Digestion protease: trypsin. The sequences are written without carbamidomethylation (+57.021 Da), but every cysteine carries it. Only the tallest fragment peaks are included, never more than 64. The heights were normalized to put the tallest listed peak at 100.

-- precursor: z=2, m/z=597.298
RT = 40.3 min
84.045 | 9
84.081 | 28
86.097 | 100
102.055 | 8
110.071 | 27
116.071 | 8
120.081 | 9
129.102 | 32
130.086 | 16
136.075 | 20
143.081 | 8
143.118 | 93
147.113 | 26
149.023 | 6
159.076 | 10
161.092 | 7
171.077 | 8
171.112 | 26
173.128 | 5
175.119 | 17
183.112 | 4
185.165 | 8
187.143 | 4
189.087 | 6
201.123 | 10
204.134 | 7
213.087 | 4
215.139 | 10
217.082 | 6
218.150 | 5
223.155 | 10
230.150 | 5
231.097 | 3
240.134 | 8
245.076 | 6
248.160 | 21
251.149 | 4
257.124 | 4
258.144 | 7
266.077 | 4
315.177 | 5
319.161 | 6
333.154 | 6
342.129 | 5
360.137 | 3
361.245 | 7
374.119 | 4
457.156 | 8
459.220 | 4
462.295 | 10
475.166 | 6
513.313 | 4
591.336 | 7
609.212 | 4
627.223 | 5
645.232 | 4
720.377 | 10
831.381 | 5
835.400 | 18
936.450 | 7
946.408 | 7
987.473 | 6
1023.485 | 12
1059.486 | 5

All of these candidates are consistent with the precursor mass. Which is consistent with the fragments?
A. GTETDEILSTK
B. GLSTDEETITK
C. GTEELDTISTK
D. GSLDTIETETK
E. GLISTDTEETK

GLSTDEETITK, choice B. A count of matched b and y ions gives 3 for A, 11 for B, 3 for C, 5 for D and 4 for E.

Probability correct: 99%
Fragment assignments: {"imm E-H2O": 84.045, "imm K-NH3": 84.081, "imm L/I": 86.097, "imm E": 102.055, "y1-H2O": 129.102, "y1-NH3": 130.086, "a2": 143.118, "y1": 147.113, "ST-CO internal": 161.092, "ST-H2O internal": 171.077, "b2": 171.112, "LS-CO internal": 173.128, "LS-H2O internal": 183.112, "TI-CO internal": 187.143, "ST internal": 189.087, "LS internal": 201.123, "ET-H2O internal": 213.087, "TI internal": 215.139, "TD internal": 217.082, "a3": 230.150, "ET internal": 231.097, "b3-H2O": 240.134, "DE internal": 245.076, "y2": 248.160, "b3": 258.144, "EET-H2O internal": 342.129, "EET internal": 360.137, "y3": 361.245, "DEE internal": 374.119, "y4": 462.295, "TDEE internal": 475.166, "y5": 591.336, "y6": 720.377, "y7": 835.400, "y8": 936.450, "y9": 1023.485}